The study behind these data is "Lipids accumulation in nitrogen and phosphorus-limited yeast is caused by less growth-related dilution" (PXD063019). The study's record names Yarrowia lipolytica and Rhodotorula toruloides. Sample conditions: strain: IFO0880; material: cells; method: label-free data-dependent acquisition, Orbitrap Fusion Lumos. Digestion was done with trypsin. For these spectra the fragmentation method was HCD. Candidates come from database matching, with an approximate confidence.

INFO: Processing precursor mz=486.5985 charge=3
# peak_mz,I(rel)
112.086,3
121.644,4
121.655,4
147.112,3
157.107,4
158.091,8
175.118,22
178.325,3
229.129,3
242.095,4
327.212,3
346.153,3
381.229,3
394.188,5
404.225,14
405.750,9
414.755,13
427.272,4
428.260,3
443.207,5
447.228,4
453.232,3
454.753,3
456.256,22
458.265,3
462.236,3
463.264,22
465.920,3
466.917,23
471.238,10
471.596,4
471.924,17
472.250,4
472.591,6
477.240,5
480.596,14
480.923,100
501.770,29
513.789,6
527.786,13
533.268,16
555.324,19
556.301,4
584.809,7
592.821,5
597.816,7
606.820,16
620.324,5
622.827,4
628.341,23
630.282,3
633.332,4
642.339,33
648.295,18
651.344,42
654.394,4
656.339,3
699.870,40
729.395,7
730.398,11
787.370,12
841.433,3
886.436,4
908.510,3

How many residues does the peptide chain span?
Peptide length = 13 residues.

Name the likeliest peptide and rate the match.
RGLEVVRDEGTAR
Conf.: very high
Could also be: none in contention

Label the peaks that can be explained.
imm R-NH3	112.086
y1-H2O+	157.107
y1-NH3+	158.091
y1+	175.118
y2-NH3+	229.129
b3+	327.212
y7-NH3++	394.188
y4+	404.225
b7++	405.750
a4+	428.260
b8-NH3++	454.753
b4+	456.256
b8++	463.264
parent-H2O+++	480.596
parent-NH3+++	480.923
y9++	501.770
b9++	527.786
y5+	533.268
b5+	555.324
b10++	556.301
b11-H2O++	597.816
b11++	606.820
y11++	622.827
y6-H2O+	630.282
b12-H2O++	633.332
b12++	642.339
y6+	648.295
y12++	651.344
b6+	654.394
parent++	729.395
y7-NH3+	787.370
y8-NH3+	886.436

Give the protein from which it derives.
Two-component response regulator (Rt10032_c16g5746, A0A511KMX2, Rhodotorula toruloides), residues 697 to 709; number of other genes with the same peptide: 2.